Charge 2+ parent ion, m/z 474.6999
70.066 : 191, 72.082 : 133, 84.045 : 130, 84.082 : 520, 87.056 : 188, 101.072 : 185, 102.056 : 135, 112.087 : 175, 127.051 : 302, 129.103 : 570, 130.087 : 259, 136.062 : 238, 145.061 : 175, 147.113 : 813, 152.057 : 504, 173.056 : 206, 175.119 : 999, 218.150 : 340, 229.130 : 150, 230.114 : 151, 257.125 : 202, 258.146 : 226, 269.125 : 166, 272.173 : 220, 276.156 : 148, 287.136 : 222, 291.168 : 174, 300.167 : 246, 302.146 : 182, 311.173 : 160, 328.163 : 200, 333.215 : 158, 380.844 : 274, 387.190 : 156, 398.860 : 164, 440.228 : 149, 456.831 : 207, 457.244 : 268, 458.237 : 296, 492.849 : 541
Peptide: GDNEEQEK
Certainty: probable
Molecular formula: C36H57N11O19; Monoisotopic mass: 947.3832 Da; Mass error: +2.1 ppm; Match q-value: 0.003; Source protein: Nuclear cap-binding protein subunit 2 (NCBP2, P52298); Position in protein: 27-34; Neutral mass: 947.385 Da; Residues whose order the peaks leave open: G1-D2, N3-Q6
What each peak is: 147.113 -> y1 | 276.156 -> y2 | 173.056 -> b2 | 129.103 -> y1-H2O | 130.087 -> y1-NH3 | 258.146 -> y2-H2O | 387.190 -> y3-NH3 | 145.061 -> a2 | 84.045 -> imm E-H2O | 84.082 -> imm K-NH3 | 87.056 -> imm N | 101.072 -> imm Q | 102.056 -> imm E

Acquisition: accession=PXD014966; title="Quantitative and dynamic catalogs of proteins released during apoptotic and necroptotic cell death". Derived from Homo sapiens. Sample conditions: time: 3 h; method: label-free. Proteolysis was carried out with trypsin. The technique used to fragment the peptides was HCD.